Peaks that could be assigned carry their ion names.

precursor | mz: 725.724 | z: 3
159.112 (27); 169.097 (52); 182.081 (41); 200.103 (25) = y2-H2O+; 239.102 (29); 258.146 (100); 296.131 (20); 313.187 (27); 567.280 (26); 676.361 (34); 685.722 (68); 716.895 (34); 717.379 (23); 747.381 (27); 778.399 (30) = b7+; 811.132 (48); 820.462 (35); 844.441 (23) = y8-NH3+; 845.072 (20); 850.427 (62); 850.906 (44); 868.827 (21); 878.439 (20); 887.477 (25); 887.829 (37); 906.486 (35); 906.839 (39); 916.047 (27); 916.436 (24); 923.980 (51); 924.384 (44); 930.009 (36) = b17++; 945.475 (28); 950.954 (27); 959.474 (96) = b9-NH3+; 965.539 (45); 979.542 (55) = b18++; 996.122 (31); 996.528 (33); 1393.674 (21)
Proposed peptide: RHSQPATPTPLQSRTSIVQA - uncertain, 60%; or something else - uncertain, 40%

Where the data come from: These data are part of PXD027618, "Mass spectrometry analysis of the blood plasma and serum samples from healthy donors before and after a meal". This sample is of Homo sapiens origin. No protease digestion was performed before the peptides were measured. MS used: Q Exactive HF.